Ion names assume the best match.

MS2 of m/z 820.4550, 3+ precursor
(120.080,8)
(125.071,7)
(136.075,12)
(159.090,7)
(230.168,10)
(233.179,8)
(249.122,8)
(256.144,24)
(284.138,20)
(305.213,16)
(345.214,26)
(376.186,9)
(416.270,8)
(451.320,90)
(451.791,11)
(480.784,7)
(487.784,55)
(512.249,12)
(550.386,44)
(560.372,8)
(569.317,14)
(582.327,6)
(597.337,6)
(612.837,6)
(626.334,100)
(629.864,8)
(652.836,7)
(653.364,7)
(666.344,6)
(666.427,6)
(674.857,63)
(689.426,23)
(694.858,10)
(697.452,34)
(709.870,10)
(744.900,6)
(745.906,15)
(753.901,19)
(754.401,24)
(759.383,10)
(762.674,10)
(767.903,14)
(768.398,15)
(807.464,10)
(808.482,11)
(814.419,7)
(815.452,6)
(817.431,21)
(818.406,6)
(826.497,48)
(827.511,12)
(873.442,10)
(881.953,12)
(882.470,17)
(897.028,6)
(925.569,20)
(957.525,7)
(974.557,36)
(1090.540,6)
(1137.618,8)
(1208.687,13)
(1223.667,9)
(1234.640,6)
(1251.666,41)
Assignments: 451.32 -> y1 +K(+304.21), 550.39 -> y2 +V, 697.45 -> y3 +F, 826.50 -> y4 +E, 925.57 -> y5 +V, 1208.69 -> y7 +PW, 689.43 -> b3 +(+304.21)-RLD, 345.21 -> b3++, 974.56 -> b6 +GID, 487.78 -> b6++, 1137.62 -> b7 +Y, 569.32 -> b7++, 1251.67 -> b8 +N, 626.33 -> b8++, 674.86 -> b9++ +P, 767.90 -> b10++ +W, 817.43 -> b11++ +V, 881.95 -> b12++ +E, 808.48 -> y4-H2O, 653.36 -> y8-NH3++, 957.53 -> b6-NH3, 1234.64 -> b8-NH3, 666.34 -> b9-NH3++, 759.38 -> b10-NH3++, 873.44 -> b12-NH3++, 1223.67 -> a8, 256.14 -> int. PW-CO, 284.14 -> int. PW, 376.19 -> int. VEF, 512.25 -> int. PWVE, 120.08 -> imm F, 136.08 -> imm Y, 159.09 -> imm W, 305.21 -> tag ion, 768.40 -> b10++ isotope
Proposed peptide: (+304.21)-RLDGIDYNPWVEFVK(+304.21)
Reliability: confident
Close rivals: none
Modifications: a TMTpro tag on the N-terminus and a TMTpro tag on K15 | Formula: C103[13C]14H177N23[15N]4O30 | Calculated mass: 2458.3506 Da | Explained intensity: 76% | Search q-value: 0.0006 | Taxon: Homo sapiens | Neutral mass: 2458.343 Da

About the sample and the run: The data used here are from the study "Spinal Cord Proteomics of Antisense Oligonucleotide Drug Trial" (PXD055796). Source organism: Homo sapiens. Experimental condition: run type: fraction series; material: spinal cord tissue; extract: high-pH reversed-phase peptide fraction; fraction: 06. enzyme=trypsin. Peptides were fragmented with HCD and the spectra were recorded on Orbitrap Astral.